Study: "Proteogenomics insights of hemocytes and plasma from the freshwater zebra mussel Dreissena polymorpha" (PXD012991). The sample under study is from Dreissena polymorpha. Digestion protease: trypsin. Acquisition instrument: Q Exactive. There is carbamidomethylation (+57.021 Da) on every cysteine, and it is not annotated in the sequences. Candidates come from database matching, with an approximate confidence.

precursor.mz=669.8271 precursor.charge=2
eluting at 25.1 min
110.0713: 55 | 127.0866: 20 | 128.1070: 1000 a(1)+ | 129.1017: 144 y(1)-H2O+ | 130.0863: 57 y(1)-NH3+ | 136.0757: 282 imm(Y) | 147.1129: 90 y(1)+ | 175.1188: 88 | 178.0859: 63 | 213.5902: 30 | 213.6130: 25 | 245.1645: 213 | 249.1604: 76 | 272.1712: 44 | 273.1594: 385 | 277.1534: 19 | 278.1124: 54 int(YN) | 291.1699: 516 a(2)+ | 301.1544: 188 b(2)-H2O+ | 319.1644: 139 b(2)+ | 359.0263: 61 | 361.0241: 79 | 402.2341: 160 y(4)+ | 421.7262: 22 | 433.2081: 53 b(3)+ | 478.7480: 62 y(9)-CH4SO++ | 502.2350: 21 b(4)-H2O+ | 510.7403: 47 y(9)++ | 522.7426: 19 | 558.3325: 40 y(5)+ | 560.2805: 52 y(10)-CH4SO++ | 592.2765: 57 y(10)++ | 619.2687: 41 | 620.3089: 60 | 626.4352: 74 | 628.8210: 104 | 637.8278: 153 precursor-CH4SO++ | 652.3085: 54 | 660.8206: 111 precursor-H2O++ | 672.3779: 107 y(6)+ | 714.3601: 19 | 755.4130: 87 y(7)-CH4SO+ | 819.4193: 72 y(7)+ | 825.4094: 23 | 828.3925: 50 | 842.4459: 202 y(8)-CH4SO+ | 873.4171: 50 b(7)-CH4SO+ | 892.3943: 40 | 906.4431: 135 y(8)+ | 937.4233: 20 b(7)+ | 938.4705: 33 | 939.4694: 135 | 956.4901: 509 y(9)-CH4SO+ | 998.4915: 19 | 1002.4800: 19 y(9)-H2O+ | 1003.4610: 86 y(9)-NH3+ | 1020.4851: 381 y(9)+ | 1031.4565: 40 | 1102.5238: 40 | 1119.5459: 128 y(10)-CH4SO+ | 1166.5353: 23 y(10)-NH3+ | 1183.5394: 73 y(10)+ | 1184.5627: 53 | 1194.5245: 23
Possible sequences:
#1 [Acetyl]-LYNSM[Oxidation]NRPGTK (likely)
Neutral mass: 1337.640 Da